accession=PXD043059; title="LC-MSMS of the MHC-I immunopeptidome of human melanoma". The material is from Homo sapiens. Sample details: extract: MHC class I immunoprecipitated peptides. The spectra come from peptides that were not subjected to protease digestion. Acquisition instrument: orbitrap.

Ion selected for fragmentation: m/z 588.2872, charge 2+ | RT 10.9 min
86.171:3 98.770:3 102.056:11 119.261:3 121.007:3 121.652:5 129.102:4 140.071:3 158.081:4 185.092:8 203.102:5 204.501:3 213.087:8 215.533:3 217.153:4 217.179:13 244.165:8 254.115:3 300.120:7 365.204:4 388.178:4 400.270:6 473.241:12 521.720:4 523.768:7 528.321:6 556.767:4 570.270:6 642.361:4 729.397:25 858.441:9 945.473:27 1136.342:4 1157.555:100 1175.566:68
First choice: ETSESNQRPK (99%)
Molecular formula: C46H78N16O20 | Monoisotopic mass: 1174.5578 Da | Intensity explained: 54% | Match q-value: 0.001 | Organism: Homo sapiens | Stretches of unproven order: P9-K10
Annotation:
244.165  y2
400.270  y3
528.321  y4
642.361  y5
729.397  y6
365.204  y6++
858.441  y7
945.473  y8
473.241  y8++
523.768  y9++
129.102  y1-H2O
213.087  b2-H2O
300.120  b3-H2O
102.056  a1
203.102  a2
1175.566  precursor